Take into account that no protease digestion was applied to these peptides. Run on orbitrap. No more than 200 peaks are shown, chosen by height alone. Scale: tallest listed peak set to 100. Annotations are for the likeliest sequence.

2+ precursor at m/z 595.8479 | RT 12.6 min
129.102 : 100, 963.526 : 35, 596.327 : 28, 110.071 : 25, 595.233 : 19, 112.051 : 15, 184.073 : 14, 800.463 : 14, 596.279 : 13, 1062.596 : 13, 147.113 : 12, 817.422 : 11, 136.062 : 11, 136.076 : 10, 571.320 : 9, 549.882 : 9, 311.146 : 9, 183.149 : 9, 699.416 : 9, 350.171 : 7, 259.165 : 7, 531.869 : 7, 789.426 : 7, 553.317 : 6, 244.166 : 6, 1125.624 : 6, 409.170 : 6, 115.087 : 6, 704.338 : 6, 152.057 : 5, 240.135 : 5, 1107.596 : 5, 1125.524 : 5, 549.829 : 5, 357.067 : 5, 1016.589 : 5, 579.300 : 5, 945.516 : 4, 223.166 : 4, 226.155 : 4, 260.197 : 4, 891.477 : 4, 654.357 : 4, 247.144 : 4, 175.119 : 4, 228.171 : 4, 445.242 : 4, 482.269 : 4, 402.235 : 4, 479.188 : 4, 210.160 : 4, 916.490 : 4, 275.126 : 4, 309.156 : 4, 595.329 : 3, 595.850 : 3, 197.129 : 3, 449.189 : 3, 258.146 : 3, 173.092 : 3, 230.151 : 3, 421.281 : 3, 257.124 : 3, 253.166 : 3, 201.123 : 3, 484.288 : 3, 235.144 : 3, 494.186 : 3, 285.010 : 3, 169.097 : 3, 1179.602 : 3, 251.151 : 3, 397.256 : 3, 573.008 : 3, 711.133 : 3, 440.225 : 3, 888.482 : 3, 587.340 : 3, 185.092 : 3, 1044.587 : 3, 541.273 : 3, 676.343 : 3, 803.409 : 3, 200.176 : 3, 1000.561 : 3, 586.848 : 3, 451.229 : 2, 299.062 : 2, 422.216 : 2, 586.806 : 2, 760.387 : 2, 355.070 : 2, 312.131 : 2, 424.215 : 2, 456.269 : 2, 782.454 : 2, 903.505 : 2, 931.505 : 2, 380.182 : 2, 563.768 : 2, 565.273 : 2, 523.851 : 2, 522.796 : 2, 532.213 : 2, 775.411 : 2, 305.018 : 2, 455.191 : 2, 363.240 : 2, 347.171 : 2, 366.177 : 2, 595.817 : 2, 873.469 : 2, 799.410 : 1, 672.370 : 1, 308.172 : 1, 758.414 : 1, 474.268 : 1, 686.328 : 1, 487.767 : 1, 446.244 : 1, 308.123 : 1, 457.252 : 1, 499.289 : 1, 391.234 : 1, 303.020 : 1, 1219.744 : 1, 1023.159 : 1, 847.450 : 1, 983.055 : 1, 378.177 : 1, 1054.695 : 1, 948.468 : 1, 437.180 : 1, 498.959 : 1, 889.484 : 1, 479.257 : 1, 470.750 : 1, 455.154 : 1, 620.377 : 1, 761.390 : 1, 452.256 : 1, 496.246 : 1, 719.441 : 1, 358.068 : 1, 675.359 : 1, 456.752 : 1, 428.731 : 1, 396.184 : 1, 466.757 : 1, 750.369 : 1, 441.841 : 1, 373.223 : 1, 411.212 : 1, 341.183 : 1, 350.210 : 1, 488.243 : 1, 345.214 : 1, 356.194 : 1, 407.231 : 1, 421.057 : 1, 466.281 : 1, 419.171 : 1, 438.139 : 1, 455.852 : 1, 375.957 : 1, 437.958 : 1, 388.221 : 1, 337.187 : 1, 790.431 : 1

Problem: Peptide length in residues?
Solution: It has 10 residues.

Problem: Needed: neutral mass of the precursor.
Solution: Neutral mass = 2 × (m/z − 1.00728) = 1189.681 Da.

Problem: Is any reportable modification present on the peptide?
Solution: No, none to report.

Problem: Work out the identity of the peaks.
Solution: [(147.11, "y1 +K"), (260.20, "y2 +L"), (397.26, "y3 +H"), (484.29, "y4 +S"), (571.32, "y5 +S"), (699.42, "y6 +K"), (350.21, "y6 2+"), (800.46, "y7 +T"), (963.53, "y8 +Y"), (482.27, "y8 2+"), (1062.60, "y9 +V"), (228.17, "b2 +KV"), (391.23, "b3 +Y"), (620.38, "b5 +TK"), (931.51, "b8 +SSH"), (1044.59, "b9 +L"), (522.80, "b9 2+"), (129.10, "y1-H2O"), (466.28, "y4-H2O"), (782.45, "y7-H2O"), (945.52, "y8-H2O"), (210.16, "b2-H2O"), (373.22, "b3-H2O"), (474.27, "b4-H2O"), (457.25, "b8-H2O 2+"), (200.18, "a2"), (363.24, "a3"), (903.51, "a8"), (1016.59, "a9"), (586.85, "p-H2O 2+"), (587.34, "p-NH3 2+"), (595.85, "p 2+"), (312.13, "int(SSH)"), (440.23, "int(KSSH)"), (110.07, "H immonium"), (136.08, "Y immonium")]

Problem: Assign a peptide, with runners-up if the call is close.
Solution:
* KVYTKSSHLK (99%)

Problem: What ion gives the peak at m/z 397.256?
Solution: What appears at m/z 397.256 is y3, namely the last 3 residues (HLK), charge 1+.

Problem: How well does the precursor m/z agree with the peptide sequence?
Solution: By calculation the m/z is 595.8482, which means an error of -0.6 ppm.